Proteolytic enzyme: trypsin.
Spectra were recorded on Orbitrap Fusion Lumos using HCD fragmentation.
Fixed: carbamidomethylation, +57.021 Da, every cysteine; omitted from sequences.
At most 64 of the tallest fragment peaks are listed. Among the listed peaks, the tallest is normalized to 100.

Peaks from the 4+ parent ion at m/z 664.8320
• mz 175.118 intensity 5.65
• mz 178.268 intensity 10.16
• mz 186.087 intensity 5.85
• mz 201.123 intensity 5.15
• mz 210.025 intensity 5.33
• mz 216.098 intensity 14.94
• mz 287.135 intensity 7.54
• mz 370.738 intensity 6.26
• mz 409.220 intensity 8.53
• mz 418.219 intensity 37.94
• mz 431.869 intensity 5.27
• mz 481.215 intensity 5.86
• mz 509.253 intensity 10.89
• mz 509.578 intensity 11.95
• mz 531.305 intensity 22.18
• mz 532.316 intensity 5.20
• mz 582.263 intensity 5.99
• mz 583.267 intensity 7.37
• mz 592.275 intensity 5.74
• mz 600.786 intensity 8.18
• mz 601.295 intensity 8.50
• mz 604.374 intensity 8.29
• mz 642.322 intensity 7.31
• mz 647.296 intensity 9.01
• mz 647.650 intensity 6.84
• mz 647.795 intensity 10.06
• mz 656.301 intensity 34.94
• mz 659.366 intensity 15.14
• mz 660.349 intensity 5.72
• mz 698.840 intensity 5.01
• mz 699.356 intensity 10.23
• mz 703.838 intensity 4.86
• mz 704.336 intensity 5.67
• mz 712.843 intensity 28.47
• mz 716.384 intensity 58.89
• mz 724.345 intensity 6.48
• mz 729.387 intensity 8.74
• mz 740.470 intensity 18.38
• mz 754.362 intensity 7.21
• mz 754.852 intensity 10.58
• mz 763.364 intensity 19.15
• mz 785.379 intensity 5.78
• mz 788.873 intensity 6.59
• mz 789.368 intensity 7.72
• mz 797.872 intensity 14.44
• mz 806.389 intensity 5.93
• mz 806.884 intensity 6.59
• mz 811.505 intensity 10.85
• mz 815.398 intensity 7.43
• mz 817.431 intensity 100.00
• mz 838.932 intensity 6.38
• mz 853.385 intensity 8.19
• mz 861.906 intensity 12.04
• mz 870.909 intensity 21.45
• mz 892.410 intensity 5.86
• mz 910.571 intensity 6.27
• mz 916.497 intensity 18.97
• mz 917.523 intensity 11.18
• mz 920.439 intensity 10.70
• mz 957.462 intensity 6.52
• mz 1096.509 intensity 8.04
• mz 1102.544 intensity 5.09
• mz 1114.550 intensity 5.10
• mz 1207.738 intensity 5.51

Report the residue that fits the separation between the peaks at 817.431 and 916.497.
The gap is 99.066, which matches valine (V), residue mass 99.068.

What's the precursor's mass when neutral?
2655.299 Da, i.e. (m/z − 1.00728) × 4.

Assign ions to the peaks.
ion	m/z
y1	175.118
y3	418.219
y4	531.305
y5	659.366
y6	716.384
y7	817.431
y7(2+)	409.220
y8	916.497
b2	216.098
b4	481.215
b5	582.263
b9	1096.509
b10(2+)	592.275
b11(2+)	656.301
b12(2+)	712.843
b13(2+)	763.364
b13(3+)	509.253
b14(2+)	806.884
b15(2+)	870.909
b16(2+)	920.439
b17(3+)	647.650
y6-NH3	699.356
y10-NH3	1114.550
b10-H2O(2+)	583.267
b11-H2O(2+)	647.296
b11-NH3(2+)	647.795
b12-H2O(2+)	703.838
b12-NH3(2+)	704.336
b13-H2O(2+)	754.362
b13-NH3(2+)	754.852
b14-H2O(2+)	797.872
b15-H2O(2+)	861.906
int VT	201.123
int TGQ	287.135

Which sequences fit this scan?
SQHQTKEEQSQITSQVTGQIGWR
Probability correct: 99%
Apparently also in the isolation window: QGQETAVAPSLVAPALSKPK, 3+, precursor 664.71. Ions: b2 186.087, y7 740.470, b8 785.379, y8 811.505, y9 910.571, y12 1207.738